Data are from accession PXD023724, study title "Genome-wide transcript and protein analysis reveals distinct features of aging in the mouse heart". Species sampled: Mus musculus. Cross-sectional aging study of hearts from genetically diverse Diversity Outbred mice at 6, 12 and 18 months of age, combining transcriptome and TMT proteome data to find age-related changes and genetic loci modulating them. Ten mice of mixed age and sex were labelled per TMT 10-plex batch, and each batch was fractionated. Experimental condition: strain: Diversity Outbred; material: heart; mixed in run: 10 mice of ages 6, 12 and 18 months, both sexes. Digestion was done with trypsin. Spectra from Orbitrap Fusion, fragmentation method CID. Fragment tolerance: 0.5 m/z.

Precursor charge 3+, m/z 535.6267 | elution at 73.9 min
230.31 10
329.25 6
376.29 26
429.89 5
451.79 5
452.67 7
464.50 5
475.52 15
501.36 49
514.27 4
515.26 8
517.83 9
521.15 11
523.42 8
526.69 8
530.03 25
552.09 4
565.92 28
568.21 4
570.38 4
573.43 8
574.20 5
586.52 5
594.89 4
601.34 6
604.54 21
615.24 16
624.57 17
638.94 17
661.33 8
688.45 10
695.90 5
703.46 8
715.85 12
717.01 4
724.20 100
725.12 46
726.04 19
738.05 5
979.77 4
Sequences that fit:
  (tmt)-VMIYQDEVK(tmt), carrying a sodium ion in place of a proton (+21.982 Da) at an undetermined site (90%)
Protein's organism: Mus musculus
Observed mass: 1603.858 Da
Fragment ions:
230.31 10 unknown
329.25 6 b1
376.29 26 y1
429.89 5 unknown
451.79 5 unknown
452.67 7 unknown
464.50 5 unknown
475.52 15 y2
501.36 49 b6^2
514.27 4 unknown
515.26 8 unknown
517.83 9 unknown
521.15 11 unknown
523.42 8 unknown
526.69 8 unknown
530.03 25 precursor-H2O^3
552.09 4 unknown
565.92 28 b7^2
568.21 4 unknown
570.38 4 unknown
573.43 8 b3
574.20 5 unknown
586.52 5 y3-H2O
594.89 4 unknown
601.34 6 unknown
604.54 21 y3
615.24 16 b8^2
624.57 17 unknown
638.94 17 y8^2
661.33 8 unknown
688.45 10 unknown
695.90 5 unknown
703.46 8 unknown
715.85 12 unknown
717.01 4 unknown
724.20 100 unknown
725.12 46 unknown
726.04 19 unknown
738.05 5 unknown
979.77 4 unknown